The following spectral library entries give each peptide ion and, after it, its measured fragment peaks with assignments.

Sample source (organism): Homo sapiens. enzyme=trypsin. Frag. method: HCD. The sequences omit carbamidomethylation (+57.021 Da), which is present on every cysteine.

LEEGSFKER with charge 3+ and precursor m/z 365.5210
120.081 (22) immonium F
129.102 (23)
157.133 (6)
175.119 (64) y1
183.112 (5)
185.129 (5)
197.129 (12)
201.124 (17)
215.139 (100) a2
217.083 (15)
229.119 (13)
231.098 (11)
241.082 (16)
243.134 (36) b2
250.988 (13)
304.162 (41) y2
312.180 (4)
348.166 (6)
362.191 (14) y6^2
367.125 (5)
385.136 (6)
389.251 (6)
408.704 (5)
411.247 (12)
417.710 (49) y7-H2O^2
426.712 (21) y7^2
432.257 (31) y3
482.230 (54) y8-H2O^2
487.301 (53)
491.236 (26) y8^2
501.340 (5)
504.279 (54)
546.322 (14)
579.326 (29) y4
616.341 (14)
617.361 (13)
619.305 (82)
660.301 (4)
666.358 (11) y5
723.377 (29) y6
Confidence in the match: 99%